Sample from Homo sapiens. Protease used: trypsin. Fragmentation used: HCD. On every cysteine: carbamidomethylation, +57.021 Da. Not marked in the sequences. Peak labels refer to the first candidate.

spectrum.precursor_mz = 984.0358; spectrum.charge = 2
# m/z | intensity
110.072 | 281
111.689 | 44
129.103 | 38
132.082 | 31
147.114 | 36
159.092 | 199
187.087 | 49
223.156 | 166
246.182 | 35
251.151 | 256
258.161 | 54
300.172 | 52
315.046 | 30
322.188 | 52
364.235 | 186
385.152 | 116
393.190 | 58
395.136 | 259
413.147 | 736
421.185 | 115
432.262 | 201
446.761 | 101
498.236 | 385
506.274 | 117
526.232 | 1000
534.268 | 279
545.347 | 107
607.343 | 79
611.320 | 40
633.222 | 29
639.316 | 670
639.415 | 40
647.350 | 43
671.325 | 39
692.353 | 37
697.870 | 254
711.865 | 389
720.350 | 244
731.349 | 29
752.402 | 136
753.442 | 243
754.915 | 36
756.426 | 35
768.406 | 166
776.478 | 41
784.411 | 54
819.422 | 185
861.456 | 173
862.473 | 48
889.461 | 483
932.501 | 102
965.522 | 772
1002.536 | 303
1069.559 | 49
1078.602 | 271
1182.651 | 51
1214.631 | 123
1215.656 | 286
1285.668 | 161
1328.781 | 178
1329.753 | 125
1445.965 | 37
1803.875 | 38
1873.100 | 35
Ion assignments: 147.114 [y1], 246.182 [y2], 432.262 [y3], 545.347 [y4], 753.442 [y6], 965.522 [y8], 1078.602 [y9], 1215.656 [y10], 413.147 [b3], 526.232 [b4], 639.316 [b5], 752.402 [b6], 889.461 [b7], 1002.536 [b8], 1214.631 [b10], 1285.668 [b11], 711.865 [b12++], 768.406 [b13++], 861.456 [b14++], 129.103 [y1-H2O], 395.136 [b3-H2O], 385.152 [a3], 498.236 [a4], 611.320 [a5], 223.156 [internal LH-CO], 251.151 [internal LH], 300.172 [internal WL], 322.188 [internal AHL], 364.235 [internal ILH], 421.185 [internal PDAH], 534.268 [internal PDAHL], 720.350 [internal PDAHLW], 110.072 [immonium H], 159.092 [immonium W]
Best candidate: [Gln->pyro-Glu]-QDWLILHIPDAHLWVK
Posterior probability: 99%
Other possibilities: none close
Chemical formula: C96H139N23O22
Monoisotopic mass: 1966.0465 Da
Matched intensity: 81%
Protein match: Small ribosomal subunit protein mS29 (DAP3, P51398)
Protein positions: 148-163
Organism: Homo sapiens
Precursor neutral mass: 1966.057 Da